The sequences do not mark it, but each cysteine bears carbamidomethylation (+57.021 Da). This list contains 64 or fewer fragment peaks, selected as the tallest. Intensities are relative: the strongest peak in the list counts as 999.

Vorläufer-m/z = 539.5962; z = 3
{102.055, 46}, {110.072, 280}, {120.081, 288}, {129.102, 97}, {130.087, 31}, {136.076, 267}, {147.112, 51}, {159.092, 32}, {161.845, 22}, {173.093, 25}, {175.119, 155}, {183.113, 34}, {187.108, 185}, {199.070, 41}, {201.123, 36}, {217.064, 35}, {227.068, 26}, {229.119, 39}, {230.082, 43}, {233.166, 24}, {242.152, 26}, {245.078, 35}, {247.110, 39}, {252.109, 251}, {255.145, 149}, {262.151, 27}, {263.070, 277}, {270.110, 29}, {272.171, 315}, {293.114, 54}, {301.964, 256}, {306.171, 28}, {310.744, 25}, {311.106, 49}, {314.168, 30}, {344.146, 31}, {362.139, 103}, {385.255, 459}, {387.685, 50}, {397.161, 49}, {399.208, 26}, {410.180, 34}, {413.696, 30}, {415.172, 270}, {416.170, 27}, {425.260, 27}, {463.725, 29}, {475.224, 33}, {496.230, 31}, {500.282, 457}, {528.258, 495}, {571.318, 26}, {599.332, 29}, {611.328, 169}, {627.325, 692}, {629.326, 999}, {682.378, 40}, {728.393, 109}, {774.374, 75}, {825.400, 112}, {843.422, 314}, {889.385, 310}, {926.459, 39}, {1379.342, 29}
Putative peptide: HNYLVM[+15.9949]DVEDIPR - 99%
Bonds covered: 11 of 12 | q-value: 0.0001 | Precursor neutral mass: 1615.767 Da
Identified fragments: immonium E 102.055; immonium H 110.072; immonium Y 136.076; y1 175.119; internal VE-CO 201.123; internal ED-H2O 227.068; internal VE 229.119; internal ED 245.078; internal VM[+15.9949] 247.110; b2 252.109; y2-NH3 255.145; internal M[+15.9949]D 263.070; y2 272.171; b5^2 314.168; internal DVE 344.146; internal VM[+15.9949]D 362.139; y3 385.255; b6^2 387.685; b3-H2O 397.161; y7-NH3^2 413.696; b3 415.172; internal LVM[+15.9949]D 475.224; y4 500.282; b4 528.258; a5 599.332; b5 627.325; y5 629.326; y6 728.393; y7-H2O 825.400; y7 843.422; b7 889.385; y8-CH4SO 926.459

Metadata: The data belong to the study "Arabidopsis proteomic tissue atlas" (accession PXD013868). Organism: Arabidopsis thaliana. Recorded for this sample: strain: Columbia-0; genotype: wild type. Protease: trypsin. Tandem mass spectra were obtained on Q Exactive HF by means of HCD fragmentation.